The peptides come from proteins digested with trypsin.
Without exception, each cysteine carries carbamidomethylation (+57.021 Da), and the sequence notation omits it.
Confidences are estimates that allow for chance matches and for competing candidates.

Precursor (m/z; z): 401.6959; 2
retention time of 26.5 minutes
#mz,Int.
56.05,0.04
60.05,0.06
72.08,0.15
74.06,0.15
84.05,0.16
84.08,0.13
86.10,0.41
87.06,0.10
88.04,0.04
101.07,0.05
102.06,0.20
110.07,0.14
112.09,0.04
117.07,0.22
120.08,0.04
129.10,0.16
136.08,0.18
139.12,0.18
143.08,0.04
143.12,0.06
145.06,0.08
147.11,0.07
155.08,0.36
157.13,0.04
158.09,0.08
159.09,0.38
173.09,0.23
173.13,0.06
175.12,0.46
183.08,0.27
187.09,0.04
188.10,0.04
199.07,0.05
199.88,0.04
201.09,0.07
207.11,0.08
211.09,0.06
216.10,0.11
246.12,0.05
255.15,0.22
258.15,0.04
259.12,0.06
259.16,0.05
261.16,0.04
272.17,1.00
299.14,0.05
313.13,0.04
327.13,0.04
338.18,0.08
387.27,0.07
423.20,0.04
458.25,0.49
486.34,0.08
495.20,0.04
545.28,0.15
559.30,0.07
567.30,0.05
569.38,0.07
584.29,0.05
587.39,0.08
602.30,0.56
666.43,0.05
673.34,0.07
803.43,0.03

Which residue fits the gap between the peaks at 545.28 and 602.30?
The gap amounts to 57.02; the matching residue is glycine (G) at residue mass 57.02.

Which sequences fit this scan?
* EAGSWPR: almost certain, 99%

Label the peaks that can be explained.
175.12  y1
272.17  y2
458.25  y3
545.28  y4
602.30  y5
673.34  y6
201.09  b2
158.09  y1-NH3
255.15  y2-NH3
584.29  y5-H2O
183.08  b2-H2O
327.13  b4-H2O
102.06  a1
173.09  a2
117.07  GS-CO internal
145.06  GS internal
216.10  AGS internal
60.05  imm. S
84.05  imm. E-H2O
112.09  imm. R-NH3
159.09  imm. W

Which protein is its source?
Hsp90 co-chaperone (Tebp), putative (A0A3Q0KHL3), residues 89 to 95.

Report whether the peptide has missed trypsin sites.
No, none.